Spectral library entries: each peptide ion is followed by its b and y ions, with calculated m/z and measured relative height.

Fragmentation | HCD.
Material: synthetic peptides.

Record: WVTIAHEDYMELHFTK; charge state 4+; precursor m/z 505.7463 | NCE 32
147.11:446 <y1>;
248.16:386 <y2>;
266.65:454 <y4^2>;
286.15:192 <b2>;
323.19:485 <y5^2>;
395.23:924 <y3>;
453.23:96 <y7^2>;
483.89:265 <y11^3>;
507.57:370 <y12^3>;
532.29:828 <y4>;
534.76:182 <y8^2>;
545.26:205 <y13^3>;
578.94:407 <y14^3>;
592.28:125 <y9^2>;
611.97:212 <y15^3>;
625.29:163 <b15^3>;
645.37:773 <y5>;
656.80:293 <y10^2>;
688.30:119 <b11^2>;
725.33:896 <y11^2>;
760.85:999 <y12^2>;
774.41:793 <y6>;
817.39:420 <y13^2>;
867.91:428 <y14^2>;
905.45:357 <y7>;
1183.55:267 <y9>;
1312.59:293 <y10>

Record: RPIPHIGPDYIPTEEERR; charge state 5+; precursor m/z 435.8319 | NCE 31
166.11:8 <y2^2>;
175.12:81 <y1>;
201.12:17 <b5^3>;
230.63:11 <y3^2>;
254.16:12 <b2>;
295.16:21 <y4^2>;
301.18:66 <b5^2>;
306.15:57 <y7^3>;
331.22:36 <y2>;
357.72:28 <b6^2>;
359.68:16 <y5^2>;
367.25:52 <b3>;
386.23:71 <b7^2>;
410.20:87 <y6^2>;
434.76:8 <b8^2>;
458.73:999 <y7^2>;
464.30:9 <b4>;
492.27:591 <b9^2>;
515.27:15 <y8^2>;
573.81:188 <b10^2>;
589.31:10 <y4>;
596.80:4 <y9^2>;
601.36:108 <b5>;
630.35:6 <b11^2>;
714.44:44 <b6>;
718.35:8 <y5>;
771.46:21 <b7>;
819.40:13 <y6>;
983.54:13 <b9>

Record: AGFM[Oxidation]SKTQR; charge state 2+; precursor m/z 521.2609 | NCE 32
129.07:141 <b2>;
175.12:999 <y1>;
276.13:366 <b3>;
303.18:137 <y2>;
310.18:100 <y5^2>;
383.70:241 <y6^2>;
404.23:396 <y3>;
457.23:320 <y7^2>;
485.74:340 <y8^2>;
532.32:225 <y4>;
619.35:825 <y5>;
766.39:265 <y6>;
970.48:62 <y8>

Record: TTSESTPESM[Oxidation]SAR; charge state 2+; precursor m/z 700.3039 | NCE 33
203.10:223 <b2>;
246.16:15 <y2>;
290.13:27 <b3>;
333.19:42 <y3>;
397.18:148 <y7^2>;
419.18:61 <b4>;
447.70:32 <y8^2>;
480.22:18 <y4>;
506.21:17 <b5>;
555.74:3 <y10^2>;
567.26:80 <y5>;
599.26:7 <y11^2>;
607.26:9 <b6>;
696.30:37 <y6>;
793.35:999 <y7>;
894.40:198 <y8>;
981.43:303 <y9>;
1110.47:82 <y10>;
1197.51:188 <y11>;
1298.55:4 <y12>

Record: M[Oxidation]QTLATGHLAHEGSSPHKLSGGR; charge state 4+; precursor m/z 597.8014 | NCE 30
175.12:30 <y1>;
276.10:321 <b2>;
309.19:52 <y6^2>;
376.19:104 <y4>;
377.15:114 <b3>;
426.25:63 <y8^2>;
428.70:50 <b8^2>;
450.23:95 <y13^3>;
473.91:44 <y14^3>;
485.24:35 <b9^2>;
489.28:170 <y5>;
511.60:67 <y15^3>;
513.28:28 <y10^2>;
520.76:41 <b10^2>;
541.79:126 <y11^2>;
557.29:115 <y16^3>;
561.27:32 <b5>;
576.30:121 <y17^3>;
589.29:426 <b11^2>;
606.31:107 <y12^2>;
609.98:283 <y18^3>;
617.37:102 <y6>;
633.66:635 <y19^3>;
671.35:538 <y20^3>;
674.84:182 <y13^2>;
705.03:999 <y21^3>;
710.36:200 <y14^2>;
747.72:54 <y22^3>;
766.90:131 <y15^2>;
863.94:63 <y17^2>;
949.98:65 <y19^2>;
950.46:85 <b18^2>